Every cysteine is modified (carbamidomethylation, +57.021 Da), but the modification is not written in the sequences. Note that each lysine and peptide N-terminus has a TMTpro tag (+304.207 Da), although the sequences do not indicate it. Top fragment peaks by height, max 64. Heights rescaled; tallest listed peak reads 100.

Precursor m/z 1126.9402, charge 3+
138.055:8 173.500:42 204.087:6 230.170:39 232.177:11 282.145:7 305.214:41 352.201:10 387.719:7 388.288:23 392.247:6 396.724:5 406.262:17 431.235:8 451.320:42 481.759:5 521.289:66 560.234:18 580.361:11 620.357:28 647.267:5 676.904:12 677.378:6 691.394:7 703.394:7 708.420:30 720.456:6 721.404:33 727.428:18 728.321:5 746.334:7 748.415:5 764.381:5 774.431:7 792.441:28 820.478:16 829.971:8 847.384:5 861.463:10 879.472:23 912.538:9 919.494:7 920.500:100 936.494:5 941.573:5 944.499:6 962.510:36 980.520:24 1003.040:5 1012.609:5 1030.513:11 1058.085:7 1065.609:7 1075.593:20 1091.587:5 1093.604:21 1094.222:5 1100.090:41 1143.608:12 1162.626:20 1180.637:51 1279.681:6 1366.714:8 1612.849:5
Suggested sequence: TDVTASTISPPSYDSVTKPDQEK (prob. 99%)
Theoretical neutral mass: 3377.8024 Da
Error: -1.1 ppm
Share of listed intensity explained: 73%
Bonds covered: 17 of 22
Protein match: Sodium channel protein type 9 subunit alpha (Scn9a, O08562)
Residues: 1944-1966
Neutral mass: 3377.799 Da
What each peak is: int(SPP) 282.145, whole tag 305.214, b1 406.262, y1 451.320, b2 521.289, int(PPSYD) 560.234, y2 580.361, b3 620.357, int(PPSYDS) 647.267, y6++ 676.904, y3-NH3 691.394, b4-H2O 703.394, y3 708.420, int(SVTK) 720.456, b4 721.404, y7++ 727.428, b5-H2O 774.431, b5 792.441, y9++ 820.478, b6-H2O 861.463, b6 879.472, y5 920.500, b7-H2O 962.510, b7 980.520, y12++ 1003.040, a8 1065.609, b8-H2O 1075.593, y14-NH3++ 1091.587, b8 1093.604, y14++ 1100.090, y15++ 1143.608, b9-H2O 1162.626, b9 1180.637

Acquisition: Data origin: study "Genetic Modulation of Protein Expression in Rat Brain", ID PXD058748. The analysed material came from Rattus norvegicus. Digest: trypsin. The fragmentation method was HCD, and the measurements were made on Orbitrap Fusion.